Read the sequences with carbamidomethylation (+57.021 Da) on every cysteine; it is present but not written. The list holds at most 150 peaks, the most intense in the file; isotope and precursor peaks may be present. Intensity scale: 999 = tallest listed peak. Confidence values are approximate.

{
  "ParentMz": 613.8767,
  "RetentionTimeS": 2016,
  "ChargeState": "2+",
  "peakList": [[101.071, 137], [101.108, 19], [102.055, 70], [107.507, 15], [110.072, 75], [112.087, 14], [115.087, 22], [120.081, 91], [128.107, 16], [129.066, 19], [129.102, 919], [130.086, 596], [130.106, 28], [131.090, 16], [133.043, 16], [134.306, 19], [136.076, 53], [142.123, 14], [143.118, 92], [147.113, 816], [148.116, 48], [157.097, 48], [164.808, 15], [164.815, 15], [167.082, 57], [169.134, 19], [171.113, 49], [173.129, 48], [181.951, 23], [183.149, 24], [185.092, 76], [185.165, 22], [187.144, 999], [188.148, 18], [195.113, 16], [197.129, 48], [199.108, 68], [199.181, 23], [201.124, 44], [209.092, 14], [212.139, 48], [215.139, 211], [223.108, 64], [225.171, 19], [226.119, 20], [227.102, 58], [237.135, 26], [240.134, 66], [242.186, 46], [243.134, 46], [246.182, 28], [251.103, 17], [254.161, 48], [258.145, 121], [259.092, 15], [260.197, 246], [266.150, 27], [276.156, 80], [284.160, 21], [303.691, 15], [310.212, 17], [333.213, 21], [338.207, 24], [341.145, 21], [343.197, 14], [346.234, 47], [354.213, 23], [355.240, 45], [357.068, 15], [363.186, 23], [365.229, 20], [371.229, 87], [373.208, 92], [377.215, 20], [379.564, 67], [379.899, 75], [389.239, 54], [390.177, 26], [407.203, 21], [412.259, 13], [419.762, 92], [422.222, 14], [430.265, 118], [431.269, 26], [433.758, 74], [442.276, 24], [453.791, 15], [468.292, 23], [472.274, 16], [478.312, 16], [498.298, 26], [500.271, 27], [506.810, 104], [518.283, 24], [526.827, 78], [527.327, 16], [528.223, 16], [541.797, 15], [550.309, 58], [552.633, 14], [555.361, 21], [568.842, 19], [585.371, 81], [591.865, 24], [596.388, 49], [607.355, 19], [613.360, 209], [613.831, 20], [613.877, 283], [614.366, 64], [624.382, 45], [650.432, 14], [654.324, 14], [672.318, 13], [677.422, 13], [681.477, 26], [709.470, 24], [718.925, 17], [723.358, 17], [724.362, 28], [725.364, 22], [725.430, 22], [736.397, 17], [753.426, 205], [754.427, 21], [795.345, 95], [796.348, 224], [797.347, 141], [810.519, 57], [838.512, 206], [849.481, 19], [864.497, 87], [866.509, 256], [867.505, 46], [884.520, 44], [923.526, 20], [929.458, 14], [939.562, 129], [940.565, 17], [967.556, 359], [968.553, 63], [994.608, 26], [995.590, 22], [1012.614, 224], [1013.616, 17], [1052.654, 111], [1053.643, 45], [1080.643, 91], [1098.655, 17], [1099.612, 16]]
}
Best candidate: TLPRKIEELK (confidence 99%)
Modifications: none
Monoisotopic mass: 1225.7394 Da
Error: -0.5 ppm
Backbone bonds with an ion: 7 of 9
From protein: Carboxylic ester hydrolase (Ces2g, E9PV38)
Residues the ladder does not order: T1-L2, P3-R4
Peaks accounted for: imm K (101.108), imm E (102.055), imm R-NH3 (112.087), y1-H2O (129.102), y1-NH3 (130.086), y1-H2O 13C (130.106), y1-NH3 13C (131.090), y1 (147.113), y1 13C (148.116), a2 (187.144), a2 13C (188.148), b2-H2O (197.129), b2 (215.139), y2-H2O (242.186), internal-IE (243.134), internal-PR (254.161), internal-EE (259.092), y2 (260.197), b6-H2O 2+ (346.234), b6 2+ (355.240), y3-H2O (371.229), y3 (389.239), b7 2+ (419.762), b4 (468.292), y8-NH3 2+ (498.298), y4-H2O (500.271), y8 2+ (506.810), y4 (518.283), internal-RKIE (527.327), b5 (596.388), precursor 2+ (613.877), internal-PRKIE (624.382), a6 (681.477), b6 (709.470), internal-PRKIEE (753.426), internal-PRKIEE 13C (754.427), a7 (810.519), b7 (838.512), a8 (939.562), a8 13C (940.565), b8 (967.556), b8 13C (968.553), y8-H2O (994.608), y8-NH3 (995.590), y8 (1012.614), y8 13C (1013.616), b9 (1080.643)
Probably co-isolated: SYRLCDPSVK (2+), giving y2 (246.182), b2 (251.103), y3 (333.213), b3 (407.203), y4 (430.265), b6 (795.345)

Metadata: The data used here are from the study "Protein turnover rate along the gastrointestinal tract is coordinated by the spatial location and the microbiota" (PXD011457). Sample organism: Mus musculus. The sample was digested using trypsin. Frag. method: HCD.